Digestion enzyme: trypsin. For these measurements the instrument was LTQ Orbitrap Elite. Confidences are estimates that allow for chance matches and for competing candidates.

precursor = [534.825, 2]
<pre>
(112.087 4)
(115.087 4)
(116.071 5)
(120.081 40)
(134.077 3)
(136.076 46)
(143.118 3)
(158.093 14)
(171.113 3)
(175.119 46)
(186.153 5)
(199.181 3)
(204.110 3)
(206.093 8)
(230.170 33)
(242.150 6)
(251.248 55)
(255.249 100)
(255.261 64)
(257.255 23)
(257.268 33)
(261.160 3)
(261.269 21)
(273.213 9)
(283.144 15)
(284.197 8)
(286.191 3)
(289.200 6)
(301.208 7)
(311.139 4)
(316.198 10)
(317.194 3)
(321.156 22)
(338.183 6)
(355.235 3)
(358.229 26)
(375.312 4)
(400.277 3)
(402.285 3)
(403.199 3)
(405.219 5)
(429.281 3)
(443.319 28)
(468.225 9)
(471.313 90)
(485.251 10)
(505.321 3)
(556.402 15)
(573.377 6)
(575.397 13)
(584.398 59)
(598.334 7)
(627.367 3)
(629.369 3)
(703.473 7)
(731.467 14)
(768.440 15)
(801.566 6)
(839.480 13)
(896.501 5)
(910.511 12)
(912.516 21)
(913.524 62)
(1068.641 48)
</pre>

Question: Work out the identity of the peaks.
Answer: {"471.313": "b3", "584.398": "b4", "1068.641": "precursor", "175.119": "y1", "136.076": "Imm-Y", "120.081": "Imm-F", "230.170": "tag ion", "443.319": "a3", "358.229": "b2", "321.156": "y2-NH3", "556.402": "a4", "283.144": "internal FY-CO", "768.440": "y6", "158.093": "y1-NH3", "731.467": "b5", "485.251": "y3", "468.225": "y3-NH3", "273.213": "a1", "284.197": "internal GLI", "598.334": "y4", "301.208": "b1", "703.473": "a5", "338.183": "y2", "112.087": "Imm-R-NH3", "311.139": "internal FY", "261.160": "internal IF", "143.118": "internal GL-CO", "171.113": "internal GL"}

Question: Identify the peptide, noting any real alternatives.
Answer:
#1 [+229.1629]-AGLIFYR (confidence 98%)